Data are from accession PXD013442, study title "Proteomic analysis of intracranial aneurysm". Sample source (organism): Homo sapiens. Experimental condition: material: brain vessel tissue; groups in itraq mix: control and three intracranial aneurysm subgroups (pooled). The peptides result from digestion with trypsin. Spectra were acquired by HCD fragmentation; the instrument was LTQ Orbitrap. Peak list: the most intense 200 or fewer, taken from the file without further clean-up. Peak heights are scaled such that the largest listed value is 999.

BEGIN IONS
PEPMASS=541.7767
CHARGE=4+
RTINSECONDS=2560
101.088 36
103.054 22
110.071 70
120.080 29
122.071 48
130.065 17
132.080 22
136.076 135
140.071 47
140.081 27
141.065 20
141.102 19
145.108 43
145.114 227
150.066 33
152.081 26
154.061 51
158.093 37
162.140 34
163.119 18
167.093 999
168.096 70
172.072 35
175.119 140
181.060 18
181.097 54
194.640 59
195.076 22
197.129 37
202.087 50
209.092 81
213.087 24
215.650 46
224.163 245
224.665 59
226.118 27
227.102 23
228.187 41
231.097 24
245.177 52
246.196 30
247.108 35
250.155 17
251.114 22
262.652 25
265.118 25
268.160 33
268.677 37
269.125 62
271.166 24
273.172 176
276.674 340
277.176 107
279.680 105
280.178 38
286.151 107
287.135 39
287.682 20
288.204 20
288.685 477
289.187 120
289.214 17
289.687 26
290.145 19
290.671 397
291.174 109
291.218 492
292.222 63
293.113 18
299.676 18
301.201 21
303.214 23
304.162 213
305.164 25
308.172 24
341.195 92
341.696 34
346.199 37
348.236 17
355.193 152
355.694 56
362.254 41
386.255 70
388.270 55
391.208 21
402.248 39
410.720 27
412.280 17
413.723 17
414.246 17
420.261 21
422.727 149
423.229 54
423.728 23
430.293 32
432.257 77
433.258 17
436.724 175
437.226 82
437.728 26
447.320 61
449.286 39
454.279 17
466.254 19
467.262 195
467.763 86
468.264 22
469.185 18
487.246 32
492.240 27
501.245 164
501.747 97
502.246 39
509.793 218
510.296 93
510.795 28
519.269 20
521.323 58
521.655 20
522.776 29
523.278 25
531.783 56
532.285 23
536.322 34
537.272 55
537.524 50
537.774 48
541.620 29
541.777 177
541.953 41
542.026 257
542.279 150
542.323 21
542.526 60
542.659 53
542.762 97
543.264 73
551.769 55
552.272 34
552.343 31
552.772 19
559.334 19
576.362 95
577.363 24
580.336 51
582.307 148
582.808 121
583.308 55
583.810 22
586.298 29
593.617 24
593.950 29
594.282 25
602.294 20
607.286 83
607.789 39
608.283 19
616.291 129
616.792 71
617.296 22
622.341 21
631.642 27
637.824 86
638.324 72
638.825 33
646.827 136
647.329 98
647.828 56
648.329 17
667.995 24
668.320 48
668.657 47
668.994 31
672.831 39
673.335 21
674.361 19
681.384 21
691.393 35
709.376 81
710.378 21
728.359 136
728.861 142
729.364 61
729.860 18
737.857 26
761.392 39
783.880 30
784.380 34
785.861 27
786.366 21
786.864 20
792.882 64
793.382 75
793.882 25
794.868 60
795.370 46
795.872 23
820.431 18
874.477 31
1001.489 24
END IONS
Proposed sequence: [iTRAQ4plex]-QLH[Carbamidomethyl]EYETELEDERK[iTRAQ4plex]
Confidence: fairly high, 90%
PTMs: an iTRAQ 4-plex tag on the N-terminus, carbamidomethylation on H3 and an iTRAQ 4-plex tag on K14; Theoretical neutral mass: 2163.0688 Da; Mass error: +4.1 ppm; Explained intensity: 58%; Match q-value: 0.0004; Protein: Myosin-11 (MYH11, P35749); Protein positions: 1597-1610; Taxon: Homo sapiens; Measured neutral mass: 2163.078 Da
Ions assigned:
110.07,H immonium
136.08,Y immonium
213.09,internal ET-H2O
215.65,y2-NH3(2+)
224.16,y2(2+)
224.67,y2(2+) M+1
231.10,internal ET
245.18,a1
265.12,internal EY-CO
273.17,b1
279.68,y3-H2O(2+)
280.18,internal LH[Carbamidomethyl]-CO
286.15,internal ER
288.69,y3(2+)
289.19,y3(2+) M+1
289.69,y3(2+) M+2
290.67,b3(2+)
291.17,b3(2+) M+1
291.22,y1
292.22,y1 M+1
293.11,internal EY
308.17,internal LH[Carbamidomethyl]
346.20,y4(2+)
355.19,b4(2+)
355.69,b4(2+) M+1
386.26,b2
410.72,y5(2+)
430.29,y2-NH3
436.72,b5(2+)
437.23,b5(2+) M+1
437.73,b5(2+) M+2
447.32,y2
467.26,y6(2+)
467.76,y6(2+) M+1
468.26,y6(2+) M+2
492.24,b6-H2O(2+)
501.25,b6(2+)
501.75,b6(2+) M+1
502.25,b6(2+) M+2
522.78,y7-H2O(2+)
523.28,y7-H2O(2+) M+1
531.78,y7(2+)
532.29,y7(2+) M+1
537.27,p-H2O(4+)
537.52,p-NH3(4+)
537.77,p-NH3(4+) M+1
541.78,p(4+)
542.03,p(4+) M+1
542.28,p(4+) M+2
542.53,p(4+) M+3
551.77,b7(2+)
552.27,b7(2+) M+1
552.34,a3
552.77,b7(2+) M+2
559.33,y3-NH3
576.36,y3
577.36,y3 M+1
580.34,b3
582.31,y8(2+)
582.81,y8(2+) M+1
583.31,y8(2+) M+2
583.81,y8(2+) M+3
593.62,y12(3+)
593.95,y12(3+) M+1
594.28,y12(3+) M+2
607.29,b8-H2O(2+)
607.79,b8-H2O(2+) M+1
616.29,b8(2+)
616.79,b8(2+) M+1
617.30,b8(2+) M+2
637.82,y9-H2O(2+)
638.32,y9-H2O(2+) M+1
638.83,y9-H2O(2+) M+2
646.83,y9(2+)
647.33,y9(2+) M+1
647.83,y9(2+) M+2
648.33,y9(2+) M+3
672.83,b9(2+)
673.34,b9(2+) M+1
674.36,y4-NH3
681.38,a4
691.39,y4
709.38,b4
710.38,b4 M+1
728.36,y10(2+)
728.86,y10(2+) M+1
729.36,y10(2+) M+2
729.86,y10(2+) M+3
783.88,y11-H2O(2+)
784.38,y11-H2O(2+) M+1
785.86,b11-H2O(2+)
786.37,b11-H2O(2+) M+1
786.86,b11-H2O(2+) M+2
792.88,y11(2+)
793.38,y11(2+) M+1
793.88,y11(2+) M+2
794.87,b11(2+)
795.37,b11(2+) M+1
795.87,b11(2+) M+2
820.43,y5
1001.49,b6